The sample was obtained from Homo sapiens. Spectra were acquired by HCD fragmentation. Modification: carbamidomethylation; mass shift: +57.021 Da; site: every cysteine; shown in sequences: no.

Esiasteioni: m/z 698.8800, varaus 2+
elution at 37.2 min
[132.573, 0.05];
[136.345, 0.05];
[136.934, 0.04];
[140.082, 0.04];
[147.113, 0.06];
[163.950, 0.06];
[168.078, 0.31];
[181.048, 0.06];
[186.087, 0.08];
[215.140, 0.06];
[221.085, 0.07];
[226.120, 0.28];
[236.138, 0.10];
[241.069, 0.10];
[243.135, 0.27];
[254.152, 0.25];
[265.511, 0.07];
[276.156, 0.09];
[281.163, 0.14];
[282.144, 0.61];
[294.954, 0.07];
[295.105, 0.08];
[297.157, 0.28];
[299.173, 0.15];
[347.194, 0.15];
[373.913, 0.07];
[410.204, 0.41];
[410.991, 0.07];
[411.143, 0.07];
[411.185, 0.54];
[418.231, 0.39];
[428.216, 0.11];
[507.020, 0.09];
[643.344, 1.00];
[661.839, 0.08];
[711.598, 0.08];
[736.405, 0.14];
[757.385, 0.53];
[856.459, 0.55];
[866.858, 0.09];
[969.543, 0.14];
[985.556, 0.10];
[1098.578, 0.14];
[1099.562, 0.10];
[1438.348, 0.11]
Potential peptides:
1) QGLEIVNPQAAEK, probability 0.99
Modifications: none | Molecular formula: C60H101N17O21 | Theoretical neutral mass: 1395.7358 Da | Precursor mass error: +6.9 ppm | Explained intensity: 77% | Cleavages seen: 10 of 12 | Protein match: U4/U6 small nuclear ribonucleoprotein Prp31 (PRPF31, Q8WWY3)
Ion assignments: 643.344 y6, 282.144 b3-NH3, 856.459 y8, 411.185 b4-NH3, 757.385 y7, 410.204 b4-H2O, 418.231 y4, 168.078 b2-H2O, 226.120 internal PQ, 297.157 internal PQA, 243.135 internal LE, 299.173 b3, 347.194 y3, 1098.578 y10, 736.405 b7-H2O, 281.163 b3-H2O, 969.543 y9, 428.216 b4, 276.156 y2, 186.087 b2, 147.113 y1, 215.140 internal LE-CO